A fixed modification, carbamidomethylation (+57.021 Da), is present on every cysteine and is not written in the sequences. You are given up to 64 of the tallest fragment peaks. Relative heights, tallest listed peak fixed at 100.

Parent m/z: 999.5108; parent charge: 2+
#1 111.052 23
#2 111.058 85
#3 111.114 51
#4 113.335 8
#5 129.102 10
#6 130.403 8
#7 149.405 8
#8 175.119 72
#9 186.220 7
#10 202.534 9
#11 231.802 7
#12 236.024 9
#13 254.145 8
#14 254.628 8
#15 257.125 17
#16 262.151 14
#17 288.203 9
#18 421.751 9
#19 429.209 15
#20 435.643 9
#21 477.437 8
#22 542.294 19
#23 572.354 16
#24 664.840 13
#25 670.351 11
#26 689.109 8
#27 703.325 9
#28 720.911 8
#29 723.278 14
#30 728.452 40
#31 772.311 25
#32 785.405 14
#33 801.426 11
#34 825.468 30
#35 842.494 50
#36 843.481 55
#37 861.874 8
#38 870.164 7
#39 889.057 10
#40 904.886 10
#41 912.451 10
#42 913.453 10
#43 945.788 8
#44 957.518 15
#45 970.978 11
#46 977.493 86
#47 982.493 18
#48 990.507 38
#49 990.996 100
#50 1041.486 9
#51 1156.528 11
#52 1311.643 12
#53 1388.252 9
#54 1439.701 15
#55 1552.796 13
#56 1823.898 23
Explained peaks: 175.119 y1, 257.125 QQ internal, 288.203 y2, 429.209 b4, 542.294 b5, 572.354 y5, 664.840 y11²⁺, 670.351 b6, 728.452 y6, 785.405 y13²⁺, 825.468 y7-NH3, 842.494 y7, 912.451 b8, 913.453 b8 M+1, 957.518 y8, 990.507 parent-H2O²⁺, 990.996 parent-NH3²⁺, 1041.486 b9, 1156.528 b10, 1311.643 y11-NH3, 1439.701 y12-NH3, 1552.796 y13-NH3, 1823.898 b16
Sequence: TAQQLQNQEDNRGNIIR [0.99]
Formula: C80H136N30O30 | Theoretical neutral mass: 1997.0039 Da | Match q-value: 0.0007

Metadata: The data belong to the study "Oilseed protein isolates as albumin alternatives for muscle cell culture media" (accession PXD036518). Sample details: organism: Brassica napus; material: rapeseed protein isolate; extract: alkaline extraction, acid precipitation, soluble at pH 7.2, ultrafiltration 3 kDa. The peptides result from digestion with trypsin. MS2 spectra: HCD, acquired on Orbitrap Exploris 480.